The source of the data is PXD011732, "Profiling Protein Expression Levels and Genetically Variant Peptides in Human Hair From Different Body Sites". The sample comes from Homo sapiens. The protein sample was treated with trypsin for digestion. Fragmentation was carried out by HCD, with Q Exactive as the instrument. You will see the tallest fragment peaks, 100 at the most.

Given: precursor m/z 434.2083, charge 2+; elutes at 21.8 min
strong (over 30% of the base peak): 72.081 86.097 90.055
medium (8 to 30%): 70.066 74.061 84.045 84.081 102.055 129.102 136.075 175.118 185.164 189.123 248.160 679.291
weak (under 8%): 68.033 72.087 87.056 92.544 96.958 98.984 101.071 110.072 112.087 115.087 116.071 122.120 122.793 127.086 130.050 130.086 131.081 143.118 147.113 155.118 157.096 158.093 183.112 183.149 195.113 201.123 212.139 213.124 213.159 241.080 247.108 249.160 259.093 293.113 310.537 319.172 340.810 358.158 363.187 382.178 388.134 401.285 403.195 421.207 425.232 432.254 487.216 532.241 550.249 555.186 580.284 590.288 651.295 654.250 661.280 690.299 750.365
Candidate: KYEEEVA (confidence 90%)
Molecular formula: C38H58N8O15
Precursor error: -0.1 ppm
Cleavages seen: 4 of 6
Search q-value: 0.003
Observed mass: 866.402 Da
Ions assigned:
m/z 72.081: immonium V
m/z 90.055: y1
m/z 84.081: immonium K-NH3
m/z 679.291: b5
m/z 102.055: immonium E
m/z 136.075: immonium Y
m/z 84.045: immonium E-H2O
m/z 189.123: y2
m/z 550.249: b4
m/z 388.134: internal EEE
m/z 661.280: b5-H2O
m/z 241.080: internal EE-H2O
m/z 532.241: b4-H2O
m/z 421.207: b3
m/z 403.195: b3-H2O
m/z 259.093: internal EE
m/z 651.295: a5
m/z 358.158: internal EEV
m/z 293.113: internal YE